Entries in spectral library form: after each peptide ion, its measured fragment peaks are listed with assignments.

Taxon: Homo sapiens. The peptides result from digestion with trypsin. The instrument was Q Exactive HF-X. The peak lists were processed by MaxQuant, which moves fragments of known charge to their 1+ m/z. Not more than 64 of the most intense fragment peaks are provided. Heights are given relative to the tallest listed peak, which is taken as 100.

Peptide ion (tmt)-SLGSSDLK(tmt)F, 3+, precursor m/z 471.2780
230.171/100 "whole tag"
776.401/44 "b6"
523.346/40 "y2"
120.081/38 "imm. F"
487.309/32 "b3"
386.261/26
166.087/24 "y1"
317.203/19 "b1"
430.287/17 "b2"
574.341/14 "b4"
556.331/9 "b4-H2O"
343.255/9
1218.749/8 "a8"
546.346/7 "a4"
1246.744/7 "b8"
201.124/7
643.363/6 "b5-H2O"
402.292/6 "a2"
636.430/6 "y3"
758.390/6 "b6-H2O"
313.245/5
661.373/5 "b5"
740.379/5
443.319/5
330.271/5
586.378/4 "DLK(tmt) internal"
528.336/4
203.067/4 "SD internal"
157.061/4 "SS-H2O internal"
289.208/4 "a1"
625.352/3
315.260/3
188.160/3
158.613/3
704.417/3
201.650/3
376.277/3
633.378/3 "a5"
906.512/3
215.134/2
186.153/2
173.150/2
751.457/2 "y4"
136.076/2
443.354/2
615.367/2 "b8-NH3(2+)"
272.088/2
244.158/2
334.701/2
175.072/2 "SS internal"
254.078/2
176.160/1
558.382/1
889.487/1 "b7"
229.167/1
248.182/1
103.054/1
175.119/1
358.230/1
454.324/1
175.157/1
499.346/1
1228.731/1 "b8-H2O"
299.193/1
Match probability: 0.99

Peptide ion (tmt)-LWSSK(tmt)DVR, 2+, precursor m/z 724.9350
1448.869/100 "precursor"
274.188/95 "y2"
230.171/60 "whole tag"
1175.687/45 "b6"
1293.747/39
175.120/26 "y1"
1290.739/22
1431.842/20
343.255/18 "b1"
1106.619/15 "y7"
315.260/13 "a1"
1388.835/11
1276.723/10
360.123/10
706.396/9
520.331/7
635.358/6
1292.769/6
376.277/6
1020.567/6
110.072/6
529.336/6 "b2"
1219.703/6
1273.715/5
173.150/5
920.541/5 "y6"
1231.706/5
213.088/5
833.439/4
1017.556/4
155.126/4
257.162/4 "y2-NH3"
102.055/4
156.124/4
715.933/4 "precursor-H2O(2+)"
158.093/4 "y1-NH3"
136.076/4
188.160/3
176.160/3
433.298/3
902.516/3
186.154/3
1089.594/3 "y7-NH3"
112.087/3 "imm. R-NH3"
819.480/3
158.137/3
616.368/3 "b3"
175.157/3
101.071/2
296.125/2
1384.801/2
1103.701/2
158.130/2
248.182/2
642.423/2
1137.648/2
1114.598/2
185.093/2
1274.758/2 "b7"
501.341/2 "a2"
142.098/2
447.314/2
1045.587/2
141.103/2
Match probability: 0.98

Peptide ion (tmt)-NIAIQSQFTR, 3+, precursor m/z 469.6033
528.336/100 "b3"
457.298/79 "b2"
230.171/65 "whole tag"
344.214/60 "b1"
603.415/50
175.119/42 "y1"
638.327/32 "y5"
120.081/32 "imm. F"
429.303/31 "a2"
199.108/28
376.277/28
110.071/28
1180.674/22
1309.718/18
216.099/17 "QS internal"
865.511/17
101.071/16 "imm. Q"
423.236/16 "y3"
766.386/14 "y6"
441.267/13
1291.706/13
641.422/13 "b4"
749.360/11 "y6-NH3"
1066.631/10
309.120/10
227.103/10
158.093/10 "y1-NH3"
327.130/9
198.088/9 "QS-H2O internal"
259.141/9 "y2-NH3"
551.295/9 "y4"
532.277/9
588.335/8
276.167/8 "y2"
534.269/8 "y4-NH3"
718.442/8
560.341/7
748.375/7 "y6-H2O"
1152.592/7
136.076/6
500.341/6 "a3"
215.155/6
173.129/6
248.182/6
965.582/6
316.219/6 "a1"
1162.650/6
406.210/6 "y3-NH3"
112.087/6 "imm. R-NH3"
701.416/6
386.260/6
849.490/5
199.072/5
1022.545/5
1134.569/5
942.640/5
1407.951/5
1251.832/5
447.314/5
188.103/5 "QS-CO internal"
226.083/5
249.124/5 "FT internal"
547.342/5
116.071/4
Match probability: 0.99